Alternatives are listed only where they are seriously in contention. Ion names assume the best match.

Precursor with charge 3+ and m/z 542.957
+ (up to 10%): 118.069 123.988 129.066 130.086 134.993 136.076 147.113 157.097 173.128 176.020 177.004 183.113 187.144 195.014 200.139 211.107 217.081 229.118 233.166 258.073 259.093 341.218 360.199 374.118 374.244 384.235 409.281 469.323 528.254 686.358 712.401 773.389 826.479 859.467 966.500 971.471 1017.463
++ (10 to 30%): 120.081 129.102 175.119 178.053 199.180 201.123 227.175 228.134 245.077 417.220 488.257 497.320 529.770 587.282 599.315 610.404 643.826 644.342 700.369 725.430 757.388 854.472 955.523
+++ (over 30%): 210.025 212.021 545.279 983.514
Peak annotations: y1 175.119, y10^2 529.770, y11^2 587.282, y12^2 643.826, y13^2 700.369, y14^2 757.388, b2 228.134, b3 341.218, b9 983.514, b2-NH3 211.107, a2 200.139, int DEE 374.118
First choice: INLLDEEVGAGGQRR (very strong)
Mods: none
Calculated mass: 1625.8485 Da
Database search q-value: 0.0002
Stretches of unproven order: E6-G9, A10-R14

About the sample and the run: In terms of species, the sample is from Arabidopsis thaliana. Recorded for this sample: material: seedlings, GFP immunoprecipitate. The peptides result from digestion with trypsin. Which instrument? Q Exactive Plus.